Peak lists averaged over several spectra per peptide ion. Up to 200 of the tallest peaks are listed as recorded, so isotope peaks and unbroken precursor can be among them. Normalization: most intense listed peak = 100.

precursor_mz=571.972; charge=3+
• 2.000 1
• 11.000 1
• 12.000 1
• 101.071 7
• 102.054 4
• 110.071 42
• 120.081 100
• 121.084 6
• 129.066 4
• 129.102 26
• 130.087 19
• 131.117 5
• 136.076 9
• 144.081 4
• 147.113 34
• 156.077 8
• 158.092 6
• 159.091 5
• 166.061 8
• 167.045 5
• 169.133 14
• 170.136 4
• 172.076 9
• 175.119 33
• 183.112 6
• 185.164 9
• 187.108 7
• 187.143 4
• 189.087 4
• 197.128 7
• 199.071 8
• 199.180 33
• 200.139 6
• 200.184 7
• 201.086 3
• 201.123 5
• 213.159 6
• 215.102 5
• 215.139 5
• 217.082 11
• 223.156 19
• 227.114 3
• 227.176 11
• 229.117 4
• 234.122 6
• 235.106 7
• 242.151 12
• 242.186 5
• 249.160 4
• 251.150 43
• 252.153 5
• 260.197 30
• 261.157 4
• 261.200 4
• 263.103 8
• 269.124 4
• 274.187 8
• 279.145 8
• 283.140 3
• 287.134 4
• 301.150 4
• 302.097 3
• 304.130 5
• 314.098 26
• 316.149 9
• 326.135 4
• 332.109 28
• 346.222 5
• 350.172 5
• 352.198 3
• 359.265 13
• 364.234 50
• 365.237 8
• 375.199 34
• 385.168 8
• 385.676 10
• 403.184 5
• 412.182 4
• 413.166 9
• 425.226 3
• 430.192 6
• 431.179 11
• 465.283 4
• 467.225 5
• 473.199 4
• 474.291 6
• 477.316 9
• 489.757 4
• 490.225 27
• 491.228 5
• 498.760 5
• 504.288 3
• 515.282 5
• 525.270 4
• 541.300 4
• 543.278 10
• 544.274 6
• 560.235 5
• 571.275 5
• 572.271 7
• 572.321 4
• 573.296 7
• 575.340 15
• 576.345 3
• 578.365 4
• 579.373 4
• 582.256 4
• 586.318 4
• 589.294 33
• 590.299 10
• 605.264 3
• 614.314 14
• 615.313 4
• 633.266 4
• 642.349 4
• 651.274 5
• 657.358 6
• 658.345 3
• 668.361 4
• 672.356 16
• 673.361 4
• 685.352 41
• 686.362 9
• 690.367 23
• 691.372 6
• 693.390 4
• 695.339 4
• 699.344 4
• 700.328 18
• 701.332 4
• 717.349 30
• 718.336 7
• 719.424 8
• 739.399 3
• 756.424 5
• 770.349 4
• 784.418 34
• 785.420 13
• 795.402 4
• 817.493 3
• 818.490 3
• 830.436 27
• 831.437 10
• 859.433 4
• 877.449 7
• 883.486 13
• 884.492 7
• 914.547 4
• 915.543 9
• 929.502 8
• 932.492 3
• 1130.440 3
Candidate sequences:
- KGDEIAAVVLQ[Deamidated]VDAER | 0.99
Formula: C73H124N20O27
Theoretical neutral mass: 1712.8945 Da
Bonds covered: 12 of 15
Species: Escherichia coli
Order not fixed by the main ion series: K1-D3, A14-E15
Marked peaks: 102.05 -> imm E, 158.09 -> y1-NH3, 175.12 -> y1, 242.15 -> internal AAV, 283.14 -> b3-H2O, 287.13 -> y2-NH3, 301.15 -> b3, 302.10 -> internal GDE, 375.20 -> y3, 412.18 -> b4-H2O, 413.17 -> b4-NH3, 430.19 -> b4, 473.20 -> y4-NH3, 490.23 -> y4, 491.23 -> y4 isotope, 515.28 -> y9(2+), 525.27 -> b5-H2O, 543.28 -> b5, 544.27 -> b5 isotope, 586.32 -> y11(2+), 589.29 -> y5, 590.30 -> y5 isotope, 614.31 -> b6, 615.31 -> b6 isotope, 657.36 -> a7, 685.35 -> b7, 686.36 -> b7 isotope, 700.33 -> y6-H2O, 701.33 -> y6-H2O isotope, 718.34 -> y6, 756.42 -> a8, 784.42 -> b8, 785.42 -> b8 isotope, 883.49 -> b9, 884.49 -> b9 isotope

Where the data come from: organism=Escherichia coli. How were the ions fragmented? By HCD.